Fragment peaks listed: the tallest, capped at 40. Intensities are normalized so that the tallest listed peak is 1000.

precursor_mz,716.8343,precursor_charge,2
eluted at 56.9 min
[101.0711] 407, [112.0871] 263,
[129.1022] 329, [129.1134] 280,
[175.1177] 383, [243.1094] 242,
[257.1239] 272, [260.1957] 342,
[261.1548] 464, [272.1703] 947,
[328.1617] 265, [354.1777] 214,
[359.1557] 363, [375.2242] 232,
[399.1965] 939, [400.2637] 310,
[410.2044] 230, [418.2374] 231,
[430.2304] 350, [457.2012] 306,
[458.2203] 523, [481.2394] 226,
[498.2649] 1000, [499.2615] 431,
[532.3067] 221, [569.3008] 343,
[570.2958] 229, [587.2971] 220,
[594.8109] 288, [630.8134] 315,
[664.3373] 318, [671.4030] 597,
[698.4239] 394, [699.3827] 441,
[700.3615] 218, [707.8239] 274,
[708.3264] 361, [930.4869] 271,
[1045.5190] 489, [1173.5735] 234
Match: (+57.02)-DSQDSDNTIKPR [medium, 65%]; alternatively D(+57.02)SQDSDNTIKPR [very low, 20%]
Positional isomers that this scan does not fully resolve.
Precursor neutral mass: 1431.654 Da
What each peak is for the first candidate: y1+ (175.12) | y2+ (272.17) | y3+ (400.26) | y8+ (930.49) | y9+ (1045.52) | y10+ (1173.57) | y10++ (587.30) | y11++ (630.81) | parent-H2O++ (707.82) | parent-NH3++ (708.33) | Imm-Q (101.07) | Imm-R-NH3 (112.09) | Imm-R (129.11)

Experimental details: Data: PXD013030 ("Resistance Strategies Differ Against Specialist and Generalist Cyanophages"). Digest: trypsin. Fragmentation was carried out by HCD, with Q Exactive as the instrument.